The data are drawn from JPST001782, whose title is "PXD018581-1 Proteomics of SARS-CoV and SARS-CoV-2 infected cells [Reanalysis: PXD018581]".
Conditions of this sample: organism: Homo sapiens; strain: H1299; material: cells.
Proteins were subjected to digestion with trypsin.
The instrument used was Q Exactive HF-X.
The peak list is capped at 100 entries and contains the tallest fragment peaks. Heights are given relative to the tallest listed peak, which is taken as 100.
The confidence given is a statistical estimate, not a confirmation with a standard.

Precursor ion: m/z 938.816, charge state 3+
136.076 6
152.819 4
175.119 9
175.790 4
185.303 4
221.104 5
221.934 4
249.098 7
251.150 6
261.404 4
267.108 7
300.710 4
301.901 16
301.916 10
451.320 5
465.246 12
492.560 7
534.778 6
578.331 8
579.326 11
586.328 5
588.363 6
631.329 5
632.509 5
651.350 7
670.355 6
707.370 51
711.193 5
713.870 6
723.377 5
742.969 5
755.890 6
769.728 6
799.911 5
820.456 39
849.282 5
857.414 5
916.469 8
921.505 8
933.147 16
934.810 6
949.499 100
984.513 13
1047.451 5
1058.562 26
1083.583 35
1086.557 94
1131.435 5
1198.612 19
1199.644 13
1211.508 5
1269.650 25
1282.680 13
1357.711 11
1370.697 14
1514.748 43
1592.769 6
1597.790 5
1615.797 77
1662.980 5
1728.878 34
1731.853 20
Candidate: (+304.21)-C(+57.02)LELEHLTGSTADVYLEYIQR (0.99)
Molecular formula: C118[13C]7H197N29[15N]2O40S | Share of listed intensity explained: 81% | Cleavages seen: 16 of 20 | Stretches of unproven order: Y15-E17, Y18-Q20
Marked peaks:
  136.076 imm Y
  175.119 y1
  249.098 int. EH-H2O
  251.150 int. HL
  267.108 int. EH
  465.246 b1
  534.778 b6-H2O++
  578.331 b2
  579.326 y4
  670.355 b9-H2O++
  707.370 b3
  713.870 b10-H2O++
  799.911 b12-H2O++
  820.456 b4
  921.505 a5
  933.147 precursor-NH3+++
  949.499 b5
  984.513 y7
  1058.562 a6
  1083.583 y8
  1086.557 b6
  1198.612 y9
  1199.644 b7
  1269.650 y10
  1282.680 b8-H2O
  1357.711 b9
  1370.697 y11
  1514.748 y13
  1597.790 y14-H2O
  1615.797 y14
  1728.878 y15
  1731.853 b13